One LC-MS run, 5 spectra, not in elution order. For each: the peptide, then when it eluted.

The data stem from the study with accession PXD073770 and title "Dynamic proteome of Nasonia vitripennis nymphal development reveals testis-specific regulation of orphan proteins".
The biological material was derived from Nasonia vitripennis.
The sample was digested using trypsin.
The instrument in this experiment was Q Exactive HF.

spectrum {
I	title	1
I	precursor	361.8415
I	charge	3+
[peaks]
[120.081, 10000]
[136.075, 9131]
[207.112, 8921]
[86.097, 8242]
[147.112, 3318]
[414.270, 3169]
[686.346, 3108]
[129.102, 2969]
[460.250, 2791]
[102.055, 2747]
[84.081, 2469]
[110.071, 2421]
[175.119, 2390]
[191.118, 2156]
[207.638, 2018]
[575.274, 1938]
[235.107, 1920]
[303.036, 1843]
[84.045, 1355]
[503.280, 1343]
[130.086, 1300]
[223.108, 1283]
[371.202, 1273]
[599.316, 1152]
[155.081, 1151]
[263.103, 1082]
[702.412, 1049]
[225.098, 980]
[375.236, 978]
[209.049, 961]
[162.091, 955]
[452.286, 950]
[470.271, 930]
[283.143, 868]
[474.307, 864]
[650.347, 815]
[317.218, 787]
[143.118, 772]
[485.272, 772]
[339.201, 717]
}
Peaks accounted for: 147.112 is y1 +K; 371.202 is y3 +SH; 470.271 is y4 +V; 599.316 is y5 +E; 686.346 is y6 +S; 235.107 is b2 +SF; 129.102 is y1-18; 130.086 is y1-17; 207.112 is a2; 225.098 is internal-SH; 84.045 is imm E-18; 84.081 is imm K-17; 102.055 is imm E; 110.071 is imm H; 120.081 is imm F; 136.075 is imm Y
Candidate: SFYSEVSHK [very high, 99%]
RT (min): 25.6

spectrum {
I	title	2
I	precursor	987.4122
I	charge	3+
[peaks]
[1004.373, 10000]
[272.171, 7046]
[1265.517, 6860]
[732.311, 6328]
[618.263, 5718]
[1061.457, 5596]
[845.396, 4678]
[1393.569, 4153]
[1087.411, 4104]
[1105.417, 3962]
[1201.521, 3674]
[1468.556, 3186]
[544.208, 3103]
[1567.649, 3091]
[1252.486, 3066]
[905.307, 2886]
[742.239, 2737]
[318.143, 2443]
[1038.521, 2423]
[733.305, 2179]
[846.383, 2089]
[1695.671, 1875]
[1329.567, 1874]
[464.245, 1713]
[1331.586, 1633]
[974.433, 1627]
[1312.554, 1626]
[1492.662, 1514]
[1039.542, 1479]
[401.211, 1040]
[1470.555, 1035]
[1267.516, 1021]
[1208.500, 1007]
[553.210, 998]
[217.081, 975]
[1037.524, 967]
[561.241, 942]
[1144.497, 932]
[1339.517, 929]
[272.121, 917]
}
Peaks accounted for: 272.171 is y2 +PR; 401.211 is y3 +E; 561.241 is y4 +C(cam); 618.263 is y5 +G; 732.311 is y6 +N; 845.396 is y7 +L; 974.433 is y8 +E; 1061.457 is y9 +S; 1208.500 is y10 +M(ox); 1265.517 is y11 +G; 1393.569 is y12 +Q; 1492.662 is y13 +V; 742.239 is b7; 905.307 is b8 +Y; 1004.373 is b9 +V; 1105.417 is b10 +T; 553.210 is b10(2+); 1252.486 is b11 +F; 1339.517 is b12 +S; 1468.556 is b13 +E; 1567.649 is b14 +V; 1695.671 is b15 +Q; 544.208 is y4-17; 272.121 is y4-18(2+); 1144.497 is y10-64; 1201.521 is y11-64; 1087.411 is b10-18; 217.081 is internal-SE
Candidate: HGMEDGDYVTFSEVQGM(ox)SELNGC(cam)EPR [very high, 99%]
RT (min): 63.0

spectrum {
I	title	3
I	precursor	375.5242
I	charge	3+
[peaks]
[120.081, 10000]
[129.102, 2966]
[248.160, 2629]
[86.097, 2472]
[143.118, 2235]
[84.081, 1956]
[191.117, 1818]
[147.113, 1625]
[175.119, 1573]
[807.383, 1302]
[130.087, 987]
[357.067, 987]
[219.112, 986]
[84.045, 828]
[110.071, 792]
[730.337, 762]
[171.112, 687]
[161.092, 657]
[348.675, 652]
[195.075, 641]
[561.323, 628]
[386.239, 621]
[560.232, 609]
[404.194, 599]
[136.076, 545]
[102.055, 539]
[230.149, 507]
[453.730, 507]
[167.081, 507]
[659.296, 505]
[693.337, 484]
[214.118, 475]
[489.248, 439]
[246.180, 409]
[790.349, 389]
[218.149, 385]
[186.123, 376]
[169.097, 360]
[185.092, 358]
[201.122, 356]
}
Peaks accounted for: 147.113 is y1 +K; 248.160 is y2 +T; 693.337 is y6; 807.383 is y7 +N; 404.194 is y7(2+); 453.730 is y8(2+) +V; 489.248 is y9(2+) +A; 219.112 is b2 +FA; 129.102 is y1-18; 130.087 is y1-17; 230.149 is y2-18; 790.349 is y7-17; 191.117 is a2; 143.118 is internal-AV-28; 171.112 is internal-AV; 186.123 is internal-VN-28; 214.118 is internal-VN; 84.081 is imm K-17; 120.081 is imm F
Candidate: FAVNSDKDTK [very high, 99%]
RT (min): 14.2

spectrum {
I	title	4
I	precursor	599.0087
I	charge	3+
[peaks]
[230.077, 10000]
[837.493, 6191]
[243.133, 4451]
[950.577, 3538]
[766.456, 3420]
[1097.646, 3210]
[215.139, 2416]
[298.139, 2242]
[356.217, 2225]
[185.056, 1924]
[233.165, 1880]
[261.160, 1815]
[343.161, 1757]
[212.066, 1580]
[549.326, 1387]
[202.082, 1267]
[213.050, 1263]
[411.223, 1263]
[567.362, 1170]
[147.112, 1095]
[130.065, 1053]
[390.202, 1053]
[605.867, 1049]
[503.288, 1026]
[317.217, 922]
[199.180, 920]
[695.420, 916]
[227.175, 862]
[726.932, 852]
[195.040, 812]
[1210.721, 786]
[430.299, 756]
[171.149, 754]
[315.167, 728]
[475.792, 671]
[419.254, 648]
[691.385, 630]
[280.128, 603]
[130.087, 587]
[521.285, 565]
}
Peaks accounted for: 147.112 is y1 +K; 317.217 is y3 +GI; 430.299 is y4 +L; 567.362 is y5 +H; 695.420 is y6 +Q; 766.456 is y7 +A; 837.493 is y8 +A; 419.254 is y8(2+); 950.577 is y9 +L; 475.792 is y9(2+); 1097.646 is y10 +F; 549.326 is y10(2+); 1210.721 is y11 +I; 605.867 is y11(2+); 726.932 is y13(2+) +LE; 230.077 is b2 +DN; 343.161 is b3 +I; 130.087 is y1-17; 212.066 is b2-18; 213.050 is b2-17; 202.082 is a2; 315.167 is a3; 199.180 is internal-IL-28; 215.139 is internal-LE-28; 227.175 is internal-IL; 233.165 is internal-IF-28; 243.133 is internal-LE; 261.160 is internal-IF; 356.217 is internal-ILE; 390.202 is internal-EIF; 503.288 is internal-LEIF
Candidate: DNILEIFLAAQHLGIK [very high, 99%]
RT (min): 88.6

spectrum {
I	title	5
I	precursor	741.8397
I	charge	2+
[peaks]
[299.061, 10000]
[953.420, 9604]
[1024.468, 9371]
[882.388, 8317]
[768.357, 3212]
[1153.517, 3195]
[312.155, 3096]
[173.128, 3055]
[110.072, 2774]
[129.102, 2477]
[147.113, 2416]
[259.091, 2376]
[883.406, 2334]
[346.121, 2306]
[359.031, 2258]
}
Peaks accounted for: 147.113 is y1 +K; 768.357 is y6; 882.388 is y7 +N; 953.420 is y8 +A; 1024.468 is y9 +A; 1153.517 is y10 +E; 129.102 is y1-18; 312.155 is b3-18; 173.128 is a2; 259.091 is internal-EE; 346.121 is internal-SEE
Candidate: LSEEAANYENSQK [very high, 99%]
RT (min): 23.8